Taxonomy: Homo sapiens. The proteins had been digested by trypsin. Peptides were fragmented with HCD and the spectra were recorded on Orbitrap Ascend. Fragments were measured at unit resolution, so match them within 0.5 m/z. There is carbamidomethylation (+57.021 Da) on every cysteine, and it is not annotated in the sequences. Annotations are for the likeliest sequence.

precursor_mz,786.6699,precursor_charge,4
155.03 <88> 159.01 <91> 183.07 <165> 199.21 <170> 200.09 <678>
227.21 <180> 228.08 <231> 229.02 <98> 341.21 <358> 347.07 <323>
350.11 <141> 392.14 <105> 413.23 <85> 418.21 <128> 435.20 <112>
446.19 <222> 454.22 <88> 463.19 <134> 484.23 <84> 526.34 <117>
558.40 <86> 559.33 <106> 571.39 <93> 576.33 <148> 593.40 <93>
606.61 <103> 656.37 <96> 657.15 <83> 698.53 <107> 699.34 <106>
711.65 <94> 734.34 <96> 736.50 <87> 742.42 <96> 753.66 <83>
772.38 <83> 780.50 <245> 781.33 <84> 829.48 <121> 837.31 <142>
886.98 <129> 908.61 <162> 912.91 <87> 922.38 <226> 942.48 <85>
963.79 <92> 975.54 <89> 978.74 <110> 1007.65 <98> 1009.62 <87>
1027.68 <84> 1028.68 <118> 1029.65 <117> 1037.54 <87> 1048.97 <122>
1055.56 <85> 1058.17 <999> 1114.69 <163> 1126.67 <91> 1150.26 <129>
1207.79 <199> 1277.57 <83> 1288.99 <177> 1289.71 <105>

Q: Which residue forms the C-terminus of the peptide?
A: Residue: lysine (K).

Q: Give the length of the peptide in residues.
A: 28 amino acid residues.

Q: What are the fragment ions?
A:
y1 155.03
y4 559.33
y8 1027.68
y10 1277.57
y12 2+ 736.50
y14 2+ 829.48
y15 2+ 886.98
y16 2+ 922.38
y19 2+ 1058.17
y20 2+ 1114.69
y21 2+ 1150.26
y22 2+ 1207.79
b2 228.08
b3 341.21
b4 454.22
b16 2+ 837.31
a2 200.09

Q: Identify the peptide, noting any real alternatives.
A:
  NLLILYDAIGTLADSVGHHLNQPEYIQK[Label:13C(6)15N(2)] | confident, 98%

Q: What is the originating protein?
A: Transportin-2 (TNPO2, O14787), residues 534 to 561.

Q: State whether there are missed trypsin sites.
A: The peptide contains none.

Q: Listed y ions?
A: y1, y4, y8, y10, y12, y14, y15, y16, y19, y20, y21 and y22.

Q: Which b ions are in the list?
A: b2, b3, b4 and b16.